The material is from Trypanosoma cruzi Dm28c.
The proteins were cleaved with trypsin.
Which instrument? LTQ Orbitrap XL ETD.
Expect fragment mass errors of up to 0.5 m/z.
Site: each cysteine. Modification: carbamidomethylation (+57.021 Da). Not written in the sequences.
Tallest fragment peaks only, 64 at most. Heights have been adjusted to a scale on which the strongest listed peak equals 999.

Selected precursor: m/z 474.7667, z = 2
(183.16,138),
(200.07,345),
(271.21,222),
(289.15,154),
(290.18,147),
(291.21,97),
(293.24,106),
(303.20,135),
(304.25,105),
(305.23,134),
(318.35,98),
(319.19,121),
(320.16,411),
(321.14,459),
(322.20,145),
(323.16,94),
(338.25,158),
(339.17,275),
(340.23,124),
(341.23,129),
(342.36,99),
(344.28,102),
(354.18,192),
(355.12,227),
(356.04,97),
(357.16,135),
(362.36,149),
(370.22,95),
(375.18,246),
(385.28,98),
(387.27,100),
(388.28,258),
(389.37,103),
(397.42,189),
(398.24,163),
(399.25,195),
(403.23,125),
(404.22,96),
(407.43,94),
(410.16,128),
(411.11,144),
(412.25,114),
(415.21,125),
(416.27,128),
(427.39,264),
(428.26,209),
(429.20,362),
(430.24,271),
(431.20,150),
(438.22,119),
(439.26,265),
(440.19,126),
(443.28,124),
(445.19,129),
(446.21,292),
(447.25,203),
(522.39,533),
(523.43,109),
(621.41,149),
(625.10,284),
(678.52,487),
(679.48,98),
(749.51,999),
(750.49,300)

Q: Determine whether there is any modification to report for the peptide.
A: The answer is no.

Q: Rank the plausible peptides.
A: AQAGVFSLR, near certain

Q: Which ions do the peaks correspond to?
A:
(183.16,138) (b2-17),
(200.07,345) (b2),
(271.21,222) (b3),
(289.15,154) (?),
(290.18,147) (?),
(291.21,97) (?),
(293.24,106) (?),
(303.20,135) (?),
(304.25,105) (?),
(305.23,134) (?),
(318.35,98) (?),
(319.19,121) (?),
(320.16,411) (?),
(321.14,459) (?),
(322.20,145) (?),
(323.16,94) (?),
(338.25,158) (?),
(339.17,275) (?),
(340.23,124) (?),
(341.23,129) (?),
(342.36,99) (?),
(344.28,102) (?),
(354.18,192) (?),
(355.12,227) (?),
(356.04,97) (?),
(357.16,135) (?),
(362.36,149) (?),
(370.22,95) (?),
(375.18,246) (y3),
(385.28,98) (?),
(387.27,100) (?),
(388.28,258) (?),
(389.37,103) (?),
(397.42,189) (?),
(398.24,163) (?),
(399.25,195) (?),
(403.23,125) (?),
(404.22,96) (?),
(407.43,94) (?),
(410.16,128) (?),
(411.11,144) (?),
(412.25,114) (?),
(415.21,125) (?),
(416.27,128) (?),
(427.39,264) (b5),
(428.26,209) (?),
(429.20,362) (?),
(430.24,271) (?),
(431.20,150) (?),
(438.22,119) (?),
(439.26,265) (?),
(440.19,126) (?),
(443.28,124) (?),
(445.19,129) (?),
(446.21,292) (?),
(447.25,203) (?),
(522.39,533) (y4),
(523.43,109) (y4+i),
(621.41,149) (y5),
(625.10,284) (?),
(678.52,487) (y6),
(679.48,98) (y6+i),
(749.51,999) (y7),
(750.49,300) (y7+i)